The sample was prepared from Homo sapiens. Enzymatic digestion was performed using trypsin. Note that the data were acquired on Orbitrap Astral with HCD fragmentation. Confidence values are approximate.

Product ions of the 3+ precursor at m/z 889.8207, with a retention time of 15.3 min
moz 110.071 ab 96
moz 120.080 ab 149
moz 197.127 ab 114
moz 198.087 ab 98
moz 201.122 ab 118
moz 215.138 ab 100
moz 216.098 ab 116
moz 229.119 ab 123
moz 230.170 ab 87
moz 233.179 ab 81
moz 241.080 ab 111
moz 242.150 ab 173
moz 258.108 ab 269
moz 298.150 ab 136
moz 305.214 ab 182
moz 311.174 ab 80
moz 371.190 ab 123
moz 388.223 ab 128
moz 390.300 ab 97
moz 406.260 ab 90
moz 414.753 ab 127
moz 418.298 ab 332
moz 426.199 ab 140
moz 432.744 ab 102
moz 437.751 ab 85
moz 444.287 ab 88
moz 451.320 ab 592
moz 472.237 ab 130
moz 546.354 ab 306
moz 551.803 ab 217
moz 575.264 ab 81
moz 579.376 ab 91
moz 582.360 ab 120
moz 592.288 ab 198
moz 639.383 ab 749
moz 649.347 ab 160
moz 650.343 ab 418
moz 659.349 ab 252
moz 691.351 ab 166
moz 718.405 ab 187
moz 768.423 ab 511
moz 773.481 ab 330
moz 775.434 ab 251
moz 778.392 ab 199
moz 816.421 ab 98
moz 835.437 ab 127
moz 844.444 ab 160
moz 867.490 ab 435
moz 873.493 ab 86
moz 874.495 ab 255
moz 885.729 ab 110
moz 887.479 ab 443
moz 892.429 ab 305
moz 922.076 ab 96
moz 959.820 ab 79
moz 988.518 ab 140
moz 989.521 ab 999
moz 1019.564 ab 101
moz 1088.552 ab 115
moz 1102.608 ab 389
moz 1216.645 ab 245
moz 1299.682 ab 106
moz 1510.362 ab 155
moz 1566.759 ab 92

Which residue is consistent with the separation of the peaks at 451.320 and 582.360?
The residue matching the gap of 131.040 is methionine (M), residue mass 131.040.

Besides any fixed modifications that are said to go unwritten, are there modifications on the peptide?
Yes. Present: a TMTpro tag on the N-terminus and a TMTpro tag on K19.

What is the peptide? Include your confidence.
[+304.2071]-IQGDGVDINTLQEIVEGMK[+304.2071] - 99%

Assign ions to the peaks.
197.127 (int TL-H2O), 198.087 (int NT-H2O), 201.122 (int DI-CO), 215.138 (int TL), 216.098 (int NT), 229.119 (int DI), 242.150 (int LQ), 258.108 (int QE), 305.214 (tag ion), 371.190 (int LQE), 390.300 (a1), 418.298 (b1), 451.320 (y1), 472.237 (int TLQE), 546.354 (b2), 582.360 (y2), 639.383 (y3), 718.405 (b4), 768.423 (y4), 775.434 (b5), 867.490 (y5), 874.495 (b6), 989.521 (b7), 1102.608 (b8), 1216.645 (b9), 1299.682 (b10-H2O)

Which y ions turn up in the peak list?
y1, y2, y3, y4 and y5.

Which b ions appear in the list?
b1, b2, b4, b5, b6, b7, b8 and b9.